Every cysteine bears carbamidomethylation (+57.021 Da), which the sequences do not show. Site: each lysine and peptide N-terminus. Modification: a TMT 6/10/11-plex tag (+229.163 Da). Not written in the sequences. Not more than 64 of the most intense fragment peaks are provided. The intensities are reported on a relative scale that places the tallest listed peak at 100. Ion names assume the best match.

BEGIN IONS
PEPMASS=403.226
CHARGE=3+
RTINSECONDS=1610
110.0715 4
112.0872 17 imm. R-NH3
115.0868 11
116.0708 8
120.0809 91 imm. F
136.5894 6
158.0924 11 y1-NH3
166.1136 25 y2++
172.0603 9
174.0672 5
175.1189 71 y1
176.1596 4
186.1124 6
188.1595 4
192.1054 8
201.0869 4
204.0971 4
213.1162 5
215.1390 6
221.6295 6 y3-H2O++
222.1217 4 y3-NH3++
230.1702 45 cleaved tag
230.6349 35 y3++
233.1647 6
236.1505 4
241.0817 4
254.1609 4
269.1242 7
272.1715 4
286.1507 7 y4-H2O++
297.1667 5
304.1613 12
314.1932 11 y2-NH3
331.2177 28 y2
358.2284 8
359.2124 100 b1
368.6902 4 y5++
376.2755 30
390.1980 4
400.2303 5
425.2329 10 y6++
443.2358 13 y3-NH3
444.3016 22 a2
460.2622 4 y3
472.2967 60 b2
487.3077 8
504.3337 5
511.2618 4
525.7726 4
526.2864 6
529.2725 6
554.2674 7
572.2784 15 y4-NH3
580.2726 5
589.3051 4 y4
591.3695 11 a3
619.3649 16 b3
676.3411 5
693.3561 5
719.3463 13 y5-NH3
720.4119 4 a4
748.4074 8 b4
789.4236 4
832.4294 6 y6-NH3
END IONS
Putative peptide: ELFEERR (confidence 99%)
Formula: C50[13C]4H87N14[15N]O16
Explained intensity: 73%
Bonds covered: 6 of 6
Taxon: Homo sapiens
Observed mass: 1206.656 Da
Stretches of unproven order: none

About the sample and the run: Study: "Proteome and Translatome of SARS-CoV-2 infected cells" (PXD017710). Material from Homo sapiens was analysed. Methanol/chloroform precipitation, urea lysis, LysC/trypsin digestion, C18 SepPak desalting, TMT labelling, pooling, high-pH reversed-phase fractionation (8 fractions); Q Exactive HF. Experimental condition: run type: fraction series; material: cells; fraction: 2. The proteins underwent trypsin digestion. Note that the data were acquired on Q Exactive HF with HCD fragmentation.